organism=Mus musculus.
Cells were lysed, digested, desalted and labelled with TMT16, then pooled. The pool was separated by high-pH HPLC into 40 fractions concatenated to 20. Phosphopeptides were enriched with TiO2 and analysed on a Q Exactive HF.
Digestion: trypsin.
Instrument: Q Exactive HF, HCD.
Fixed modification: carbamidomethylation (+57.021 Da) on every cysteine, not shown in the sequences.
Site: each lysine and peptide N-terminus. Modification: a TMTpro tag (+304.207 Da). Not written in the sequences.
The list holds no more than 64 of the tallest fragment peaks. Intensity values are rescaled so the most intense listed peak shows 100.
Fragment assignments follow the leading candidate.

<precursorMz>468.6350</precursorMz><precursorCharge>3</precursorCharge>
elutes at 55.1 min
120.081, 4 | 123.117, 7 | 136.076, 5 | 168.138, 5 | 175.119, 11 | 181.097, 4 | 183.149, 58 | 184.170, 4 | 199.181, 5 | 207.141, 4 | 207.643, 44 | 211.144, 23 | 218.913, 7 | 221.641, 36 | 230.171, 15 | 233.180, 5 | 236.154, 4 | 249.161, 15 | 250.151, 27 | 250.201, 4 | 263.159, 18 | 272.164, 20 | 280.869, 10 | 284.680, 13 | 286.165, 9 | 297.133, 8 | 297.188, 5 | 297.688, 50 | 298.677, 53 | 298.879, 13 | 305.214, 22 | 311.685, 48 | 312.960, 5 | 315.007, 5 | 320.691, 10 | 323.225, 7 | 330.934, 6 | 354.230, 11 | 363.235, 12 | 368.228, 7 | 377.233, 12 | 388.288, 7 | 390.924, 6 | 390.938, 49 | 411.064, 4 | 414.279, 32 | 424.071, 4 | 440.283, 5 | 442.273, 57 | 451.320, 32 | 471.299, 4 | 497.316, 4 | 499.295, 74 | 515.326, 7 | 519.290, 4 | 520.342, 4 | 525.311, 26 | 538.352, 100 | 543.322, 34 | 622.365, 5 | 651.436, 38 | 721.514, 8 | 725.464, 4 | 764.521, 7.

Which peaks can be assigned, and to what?
451.320 is y1 +K | 538.352 is y2 +S | 651.436 is y3 +I | 764.521 is y4 +L | 442.273 is b1 +H | 221.641 is b1^2 | 543.322 is b2 +T | 272.164 is b2^2 | 320.691 is b3^2 +P | 377.233 is b4^2 +L | 520.342 is y2-18 | 525.311 is b2-18 | 263.159 is b2-18^2 | 622.365 is b3-18 | 311.685 is b3-18^2 | 368.228 is b4-18^2 | 414.279 is a1 | 515.326 is a2 | 183.149 is int. PL-28 | 211.144 is int. PL | 305.214 is tag ion

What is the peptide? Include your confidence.
  HTPLISK (99%)

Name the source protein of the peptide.
RAS protein activator like-3 (Rasal3, Q8C2K5), residues 804 to 810.

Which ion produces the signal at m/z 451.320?
The peak at m/z 451.320 belongs to y1, i.e. the last residue (K), charge 1+.